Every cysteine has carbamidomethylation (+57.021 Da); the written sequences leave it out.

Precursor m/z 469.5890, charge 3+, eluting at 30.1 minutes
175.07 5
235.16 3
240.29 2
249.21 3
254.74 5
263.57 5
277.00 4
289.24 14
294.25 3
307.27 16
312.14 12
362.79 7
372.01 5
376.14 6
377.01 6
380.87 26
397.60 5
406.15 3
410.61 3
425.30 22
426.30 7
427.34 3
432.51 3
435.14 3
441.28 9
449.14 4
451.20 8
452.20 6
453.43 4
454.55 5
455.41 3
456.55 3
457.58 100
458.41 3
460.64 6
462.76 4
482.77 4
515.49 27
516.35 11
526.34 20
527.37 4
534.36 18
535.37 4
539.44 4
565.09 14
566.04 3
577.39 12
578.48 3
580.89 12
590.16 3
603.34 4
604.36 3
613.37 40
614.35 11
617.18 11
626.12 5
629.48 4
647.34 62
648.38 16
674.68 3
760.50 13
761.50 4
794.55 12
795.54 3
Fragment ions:
- 175.07: y1
- 312.14: y2
- 425.30: y3
- 526.34: y4
- 613.37: y5
- 307.27: y5^2
- 760.50: y6
- 380.87: y6^2
- 534.36: b4
- 647.34: b5
- 794.55: b6
- 441.28: b7^2
- 617.18: b10^2 or y10-H2O^2
- 426.30: y3 isotope
- 527.37: y4 isotope
- 535.37: b4 isotope
- 614.35: y5 isotope
- 648.38: b5 isotope
- 761.50: y6 isotope
- 795.54: b6 isotope
Peptide: RFETLFSTLHR - secure
Modifications: none
Monoisotopic mass: 1405.7466 Da
Matched intensity: 48%
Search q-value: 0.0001
Organism: Trypanosoma brucei
Stretches of unproven order: R1-T4

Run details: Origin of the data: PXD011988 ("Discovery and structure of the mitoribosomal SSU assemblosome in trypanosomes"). organism=Trypanosoma brucei brucei TREU927. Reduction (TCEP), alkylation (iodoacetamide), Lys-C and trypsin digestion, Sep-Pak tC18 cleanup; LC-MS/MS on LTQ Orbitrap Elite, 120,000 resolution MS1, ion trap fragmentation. Conditions of this sample: strain: TREU927; material: affinity-purified mitoribosomal small subunit assembly intermediate. The proteins were cleaved with trypsin. Mass spectrometer used: LTQ Orbitrap Elite. Expect fragment mass errors of up to 0.5 m/z.